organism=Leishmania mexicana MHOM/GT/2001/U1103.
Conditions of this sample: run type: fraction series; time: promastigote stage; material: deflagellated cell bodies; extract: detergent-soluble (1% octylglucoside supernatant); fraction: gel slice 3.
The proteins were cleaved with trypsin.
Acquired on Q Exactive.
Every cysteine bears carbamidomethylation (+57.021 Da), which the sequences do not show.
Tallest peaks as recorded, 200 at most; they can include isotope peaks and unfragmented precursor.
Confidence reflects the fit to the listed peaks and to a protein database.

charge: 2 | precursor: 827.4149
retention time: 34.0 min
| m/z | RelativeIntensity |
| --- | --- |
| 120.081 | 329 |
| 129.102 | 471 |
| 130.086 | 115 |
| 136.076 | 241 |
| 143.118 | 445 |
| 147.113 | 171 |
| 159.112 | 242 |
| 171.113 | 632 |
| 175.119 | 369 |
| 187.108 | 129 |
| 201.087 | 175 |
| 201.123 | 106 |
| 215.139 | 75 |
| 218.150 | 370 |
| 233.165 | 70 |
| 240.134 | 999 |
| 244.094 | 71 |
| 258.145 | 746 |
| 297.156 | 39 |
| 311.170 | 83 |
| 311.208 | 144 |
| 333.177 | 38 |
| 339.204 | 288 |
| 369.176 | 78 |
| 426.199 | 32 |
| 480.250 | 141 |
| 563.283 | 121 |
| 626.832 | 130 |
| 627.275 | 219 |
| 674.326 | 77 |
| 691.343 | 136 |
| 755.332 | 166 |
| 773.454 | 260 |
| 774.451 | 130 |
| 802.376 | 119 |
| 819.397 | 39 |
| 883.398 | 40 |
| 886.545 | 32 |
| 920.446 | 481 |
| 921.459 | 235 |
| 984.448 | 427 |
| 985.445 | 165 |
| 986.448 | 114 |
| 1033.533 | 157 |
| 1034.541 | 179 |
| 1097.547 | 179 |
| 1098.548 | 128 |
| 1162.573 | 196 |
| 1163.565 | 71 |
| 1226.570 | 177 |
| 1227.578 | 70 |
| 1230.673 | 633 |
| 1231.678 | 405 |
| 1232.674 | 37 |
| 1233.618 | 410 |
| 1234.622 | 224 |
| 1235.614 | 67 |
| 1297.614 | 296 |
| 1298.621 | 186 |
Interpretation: GLSVAELTQQM(ox)FDAK, 0.99
Formula: C71H116N18O25S
Precursor error: +4.4 ppm
Bonds covered: 12 of 14
Precursor neutral mass: 1652.815 Da
Residues whose order the peaks leave open: G1-L2, E6-L7
Fragment matches:
b3-H2O: 240.13
b3: 258.15
b2: 171.11
y8-CH4SO: 920.45
y1-H2O: 129.10
a2: 143.12
y8: 984.45
y11-CH4SO: 1233.62
y2: 218.15
imm(F): 120.08
y11: 1297.61
b4-H2O: 339.20
internal SV-CO: 159.11
y11-CH4SO iso1: 1234.62
y5: 627.28
y10-CH4SO: 1162.57
y11 iso1: 1298.62
y9-CH4SO iso1: 1034.54
y10: 1226.57
internal AE: 201.09
y1: 147.11
y6: 755.33
y8 iso1: 985.45
y9-CH4SO: 1033.53
y4: 480.25
y6-CH4SO: 691.34
internal SV: 187.11
y5-CH4SO: 563.28
y1-NH3: 130.09
y8 iso2: 986.45
y2-NH3: 201.12
internal LT: 215.14
y10 iso1: 1227.58
y7: 883.40
y7-CH4SO: 819.40
y3: 333.18